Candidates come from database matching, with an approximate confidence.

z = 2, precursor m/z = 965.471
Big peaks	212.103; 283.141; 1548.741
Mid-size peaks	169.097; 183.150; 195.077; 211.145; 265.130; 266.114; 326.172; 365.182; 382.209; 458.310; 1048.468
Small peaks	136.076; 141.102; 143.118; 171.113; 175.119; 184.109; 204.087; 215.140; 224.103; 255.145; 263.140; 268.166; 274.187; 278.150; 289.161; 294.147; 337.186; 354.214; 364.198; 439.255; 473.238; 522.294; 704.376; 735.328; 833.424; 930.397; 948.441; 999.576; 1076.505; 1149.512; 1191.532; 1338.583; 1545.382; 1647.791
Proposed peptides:
1) NPAVPLFDQDEMDAIVR, 99%
Modified residues: none; Formula: C84H132N22O28S; Intensity explained: 89%; Backbone bonds with an ion: 11 of 16; From protein: Amidohydrolase-related domain-containing protein (SMACR_05765, A0A8S8ZPP5); Order not fixed by the main ion series: N1-P2, P5-F7, M12-D13, A14-I15
Peak labels: 141.102 int(PA-CO), 143.118 int(AV-CO), 169.097 int(PA), 171.113 int(AV), 175.119 y1, 183.150 int(PL-CO), 184.109 a2, 195.077 b2-NH3, 211.145 int(PL), 212.103 b2, 255.145 a3, 265.130 b3-H2O, 266.114 b3-NH3, 268.166 int(PAV), 274.187 y2, 283.141 b3, 354.214 a4, 364.198 b4-H2O, 365.182 b4-NH3, 382.209 b4, 458.310 y4, 473.238 int(PLFD), 704.376 y6, 833.424 y7, 948.441 y8, 1076.505 y9, 1191.532 y10, 1548.741 y13

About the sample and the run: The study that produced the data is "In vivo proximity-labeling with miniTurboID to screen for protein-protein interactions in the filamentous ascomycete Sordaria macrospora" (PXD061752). The sample was obtained from Sordaria macrospora. Cleaved with trypsin. For these measurements the instrument was Q Exactive HF. Fragment peaks have been charge-reduced to 1+ wherever their charge could be determined.